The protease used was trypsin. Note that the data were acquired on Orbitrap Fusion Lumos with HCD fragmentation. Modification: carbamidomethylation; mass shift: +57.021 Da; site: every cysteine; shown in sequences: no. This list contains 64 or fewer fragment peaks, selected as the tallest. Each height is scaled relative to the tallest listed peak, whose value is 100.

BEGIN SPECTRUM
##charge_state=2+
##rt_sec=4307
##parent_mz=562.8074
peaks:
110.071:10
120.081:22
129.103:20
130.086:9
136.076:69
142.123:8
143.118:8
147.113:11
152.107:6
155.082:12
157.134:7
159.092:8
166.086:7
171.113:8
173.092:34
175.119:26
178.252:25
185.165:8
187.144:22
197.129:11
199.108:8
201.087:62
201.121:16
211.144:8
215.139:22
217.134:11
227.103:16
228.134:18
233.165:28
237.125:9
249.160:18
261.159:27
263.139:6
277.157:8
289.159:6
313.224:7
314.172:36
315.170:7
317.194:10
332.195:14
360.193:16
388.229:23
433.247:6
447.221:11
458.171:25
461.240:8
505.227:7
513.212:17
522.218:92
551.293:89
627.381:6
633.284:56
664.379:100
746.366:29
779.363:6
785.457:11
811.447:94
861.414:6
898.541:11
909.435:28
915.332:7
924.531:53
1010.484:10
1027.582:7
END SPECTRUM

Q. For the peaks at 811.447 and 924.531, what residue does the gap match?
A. The interval measures 113.084 and matches leucine or isoleucine (L/I), residue mass 113.084.

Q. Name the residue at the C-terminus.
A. Arginine [R].

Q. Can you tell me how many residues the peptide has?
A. 10 residues.

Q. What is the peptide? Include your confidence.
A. AELFLYAAAR [0.99]

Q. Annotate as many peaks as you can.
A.
175.119 → y1
317.194 → y3
388.229 → y4
551.293 → y5
664.379 → y6
811.447 → y7
924.531 → y8
201.087 → b2
314.172 → b3
461.240 → b4
173.092 → a2
433.247 → a4
233.165 → internal LF-CO
249.160 → internal LY-CO
261.159 → internal LF
277.157 → internal LY
120.081 → F immonium
136.076 → Y immonium

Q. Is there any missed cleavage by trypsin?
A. None.

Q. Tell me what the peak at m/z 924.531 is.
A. The peak at m/z 924.531 is y8: the last 8 residues (LFLYAAAR), charge 1+.

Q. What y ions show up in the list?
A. y1, y3, y4, y5, y6, y7 and y8.